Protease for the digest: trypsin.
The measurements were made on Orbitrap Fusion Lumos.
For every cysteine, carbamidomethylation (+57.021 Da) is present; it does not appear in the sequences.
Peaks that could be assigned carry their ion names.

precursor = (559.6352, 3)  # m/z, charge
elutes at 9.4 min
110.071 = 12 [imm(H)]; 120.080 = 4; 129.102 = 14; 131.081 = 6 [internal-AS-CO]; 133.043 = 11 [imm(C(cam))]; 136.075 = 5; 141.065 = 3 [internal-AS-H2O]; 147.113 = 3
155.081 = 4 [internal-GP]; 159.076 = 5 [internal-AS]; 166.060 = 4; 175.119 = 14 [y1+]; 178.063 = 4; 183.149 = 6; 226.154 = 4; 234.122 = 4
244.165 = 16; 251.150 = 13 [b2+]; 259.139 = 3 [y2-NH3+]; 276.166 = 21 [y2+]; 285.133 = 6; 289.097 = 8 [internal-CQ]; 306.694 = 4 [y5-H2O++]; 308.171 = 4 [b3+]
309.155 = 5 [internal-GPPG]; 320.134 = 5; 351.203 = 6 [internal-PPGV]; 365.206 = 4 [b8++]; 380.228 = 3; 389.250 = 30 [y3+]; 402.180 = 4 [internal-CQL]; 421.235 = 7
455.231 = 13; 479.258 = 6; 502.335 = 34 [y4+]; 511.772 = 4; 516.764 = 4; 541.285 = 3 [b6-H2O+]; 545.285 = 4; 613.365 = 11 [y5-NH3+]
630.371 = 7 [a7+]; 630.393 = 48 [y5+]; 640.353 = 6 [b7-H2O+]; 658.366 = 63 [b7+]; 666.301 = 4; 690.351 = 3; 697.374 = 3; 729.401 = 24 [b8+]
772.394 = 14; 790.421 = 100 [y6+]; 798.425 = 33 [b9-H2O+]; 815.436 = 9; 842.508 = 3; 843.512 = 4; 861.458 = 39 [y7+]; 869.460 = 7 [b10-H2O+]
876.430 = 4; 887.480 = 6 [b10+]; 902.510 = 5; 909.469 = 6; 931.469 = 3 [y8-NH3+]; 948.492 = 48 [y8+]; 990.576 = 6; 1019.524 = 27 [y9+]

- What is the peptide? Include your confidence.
  1. LHGPPGVASACQLLTR (prob. 0.99)

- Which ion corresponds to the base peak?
  The peak at m/z 790.421 is assigned to y6+, which represents the last 6 residues (CQLLTR), charge 1+.

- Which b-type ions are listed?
  b2, b3, b7, b8 and b10.